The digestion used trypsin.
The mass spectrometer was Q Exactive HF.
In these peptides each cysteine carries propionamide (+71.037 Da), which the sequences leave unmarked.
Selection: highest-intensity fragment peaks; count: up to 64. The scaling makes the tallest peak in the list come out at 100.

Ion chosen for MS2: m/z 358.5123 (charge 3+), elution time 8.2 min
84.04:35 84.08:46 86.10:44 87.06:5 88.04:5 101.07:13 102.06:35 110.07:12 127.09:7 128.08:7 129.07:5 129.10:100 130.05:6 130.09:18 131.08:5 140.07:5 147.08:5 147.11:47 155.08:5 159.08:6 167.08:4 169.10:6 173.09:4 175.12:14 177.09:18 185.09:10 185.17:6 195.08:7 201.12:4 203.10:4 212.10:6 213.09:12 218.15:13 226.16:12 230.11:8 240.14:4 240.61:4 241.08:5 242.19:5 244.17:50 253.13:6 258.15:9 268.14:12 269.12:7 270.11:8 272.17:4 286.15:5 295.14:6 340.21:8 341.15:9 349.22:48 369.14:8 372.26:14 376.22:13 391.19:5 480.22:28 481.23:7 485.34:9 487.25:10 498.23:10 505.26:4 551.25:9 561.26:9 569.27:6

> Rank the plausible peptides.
{"ERPDAETQK": 0.99}

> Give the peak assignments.
84.04 [E-H2O immonium] | 84.08 [K-NH3 immonium] | 88.04 [D immonium] | 101.07 [Q immonium] | 102.06 [a1+] | 129.10 [y1-H2O+] | 130.09 [y1-NH3+] | 147.11 [y1+] | 240.61 [b4-H2O++] | 258.15 [y2-NH3+] | 268.14 [b2-H2O+] | 269.12 [b2-NH3+] | 286.15 [b2+] | 341.15 [b6-NH3++] | 376.22 [y3+] | 480.22 [b4-H2O+] | 487.25 [y4-H2O+] | 498.23 [b4+] | 505.26 [y4+] | 569.27 [b5+]

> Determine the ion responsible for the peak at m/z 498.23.
m/z 498.23 is assigned as b4+, that is, the first 4 residues (ERPD), charge 1+.

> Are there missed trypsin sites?
None.

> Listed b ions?
b2, b4 and b5.

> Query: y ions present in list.
y1, y3 and y4.